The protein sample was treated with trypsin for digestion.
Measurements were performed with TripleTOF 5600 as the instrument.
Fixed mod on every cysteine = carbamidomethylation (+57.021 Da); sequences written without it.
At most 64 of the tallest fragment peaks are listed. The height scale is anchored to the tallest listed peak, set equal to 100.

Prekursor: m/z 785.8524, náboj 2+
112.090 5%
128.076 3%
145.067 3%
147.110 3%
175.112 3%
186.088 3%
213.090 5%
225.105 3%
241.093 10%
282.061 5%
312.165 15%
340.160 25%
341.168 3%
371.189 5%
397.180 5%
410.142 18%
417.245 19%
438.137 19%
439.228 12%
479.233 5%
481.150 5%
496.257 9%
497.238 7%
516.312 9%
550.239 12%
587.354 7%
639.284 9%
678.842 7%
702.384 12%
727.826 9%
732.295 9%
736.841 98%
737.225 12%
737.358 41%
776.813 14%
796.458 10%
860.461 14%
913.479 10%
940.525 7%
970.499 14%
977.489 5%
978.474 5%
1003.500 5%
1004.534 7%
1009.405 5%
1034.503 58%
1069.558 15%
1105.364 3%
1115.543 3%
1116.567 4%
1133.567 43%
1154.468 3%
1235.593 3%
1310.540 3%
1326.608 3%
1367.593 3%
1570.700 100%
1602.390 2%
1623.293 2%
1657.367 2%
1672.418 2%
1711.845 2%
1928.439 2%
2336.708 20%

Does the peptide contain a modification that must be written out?
Yes. To report: phosphorylation on S2 and oxidation on M9.

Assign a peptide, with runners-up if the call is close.
- NS(ph)GVVGGAM(ox)DAVGGGVK (almost certain, 99%)

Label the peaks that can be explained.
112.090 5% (?)
128.076 3% (?)
145.067 3% (?)
147.110 3% (y1)
175.112 3% (?)
186.088 3% (internal-GGA)
213.090 5% (?)
225.105 3% (?)
241.093 10% (b3-H3PO4)
282.061 5% (?)
312.165 15% (?)
340.160 25% (b4-H3PO4)
341.168 3% (?)
371.189 5% (?)
397.180 5% (?)
410.142 18% (?)
417.245 19% (y5)
438.137 19% (b4)
439.228 12% (b5-H3PO4)
479.233 5% (?)
481.150 5% (?)
496.257 9% (b6-H3PO4)
497.238 7% (?)
516.312 9% (y6)
550.239 12% (?)
587.354 7% (y7)
639.284 9% (?)
678.842 7% (?)
702.384 12% (y8)
727.826 9% (?)
732.295 9% (?)
736.841 98% (?)
737.225 12% (?)
737.358 41% (?)
776.813 14% (?)
796.458 10% (?)
860.461 14% (?)
913.479 10% (y11-CH4SO)
940.525 7% (?)
970.499 14% (y12-CH4SO)
977.489 5% (y11)
978.474 5% (?)
1003.500 5% (?)
1004.534 7% (?)
1009.405 5% (?)
1034.503 58% (y12)
1069.558 15% (?)
1105.364 3% (?)
1115.543 3% (y13-H2O)
1116.567 4% (?)
1133.567 43% (y13)
1154.468 3% (b12)
1235.593 3% (?)
1310.540 3% (?)
1326.608 3% (b16-H3PO4)
1367.593 3% (?)
1570.700 100% (parent)
1602.390 2% (?)
1623.293 2% (?)
1657.367 2% (?)
1672.418 2% (?)
1711.845 2% (?)
1928.439 2% (?)
2336.708 20% (?)

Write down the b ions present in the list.
b4 and b12.

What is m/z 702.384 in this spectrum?
m/z 702.384 represents y8, namely the last 8 residues (DAVGGGVK), charge 1+.

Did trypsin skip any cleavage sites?
No site was missed.